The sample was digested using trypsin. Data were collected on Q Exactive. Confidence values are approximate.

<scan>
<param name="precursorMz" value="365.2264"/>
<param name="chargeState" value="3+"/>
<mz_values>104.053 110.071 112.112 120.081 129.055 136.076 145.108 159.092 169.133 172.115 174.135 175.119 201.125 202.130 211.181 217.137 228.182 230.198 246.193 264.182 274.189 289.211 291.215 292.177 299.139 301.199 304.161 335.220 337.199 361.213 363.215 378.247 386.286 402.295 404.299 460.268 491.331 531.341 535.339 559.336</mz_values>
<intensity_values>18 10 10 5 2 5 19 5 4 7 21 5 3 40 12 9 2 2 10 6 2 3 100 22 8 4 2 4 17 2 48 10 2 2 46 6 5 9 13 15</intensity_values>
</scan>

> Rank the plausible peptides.
(itraq4)-FAPVMIK(itraq4) (99%)

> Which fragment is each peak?
291.215 [y1]; 363.215 [b2]; 404.299 [y2]; 292.177 [b1]; 145.108 [whole tag]; 104.053 [imm M]; 559.336 [b4]; 535.339 [y3]; 531.341 [a4]; 264.182 [a1]; 460.268 [b3]; 120.081 [imm F]; 335.220 [a2]; 274.189 [y1-NH3]; 386.286 [y2-H2O]

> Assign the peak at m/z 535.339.
m/z 535.339 corresponds to y3, i.e. the last 3 residues (MIK), charge 1+.

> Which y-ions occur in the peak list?
y1, y2 and y3.